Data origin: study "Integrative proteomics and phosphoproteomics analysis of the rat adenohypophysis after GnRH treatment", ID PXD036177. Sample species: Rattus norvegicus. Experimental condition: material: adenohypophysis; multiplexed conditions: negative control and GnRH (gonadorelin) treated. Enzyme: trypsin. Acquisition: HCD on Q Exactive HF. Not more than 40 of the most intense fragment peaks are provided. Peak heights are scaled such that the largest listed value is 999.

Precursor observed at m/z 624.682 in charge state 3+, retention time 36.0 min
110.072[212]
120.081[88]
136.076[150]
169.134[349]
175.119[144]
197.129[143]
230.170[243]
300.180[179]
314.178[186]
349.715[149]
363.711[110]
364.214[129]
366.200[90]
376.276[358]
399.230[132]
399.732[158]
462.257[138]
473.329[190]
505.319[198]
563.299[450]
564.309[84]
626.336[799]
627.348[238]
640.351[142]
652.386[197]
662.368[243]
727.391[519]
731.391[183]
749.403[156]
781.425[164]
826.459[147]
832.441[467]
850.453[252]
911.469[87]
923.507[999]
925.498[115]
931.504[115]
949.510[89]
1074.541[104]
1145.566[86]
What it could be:
- (tmt)-DFAVSTVPVSGASHLR (0.90)
Mods: a TMT 6/10/11-plex tag on the N-terminus | Monoisotopic mass: 1871.0104 Da | Matched intensity: 57% | Backbone bonds with an ion: 9 of 15 | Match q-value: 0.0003 | From protein: Putative hydrolase DDAH2 (Ddah2, Q6MG60) | Species: Rattus norvegicus | Precursor neutral mass: 1871.024 Da | Order taken from the database: D1-A3, G11-L15
Identified fragments: 175.119: y1 | 640.351: y6 | 727.391: y7 | 826.459: y8 | 923.507: y9 | 462.257: y9++ | 563.299: b3 | 662.368: b4 | 749.403: b5 | 850.453: b6 | 949.510: b7 | 731.391: b5-H2O | 832.441: b6-H2O | 931.504: b7-H2O | 169.134: int VP-CO | 197.129: int VP | 110.072: imm(H) | 120.081: imm(F) | 230.170: cleaved tag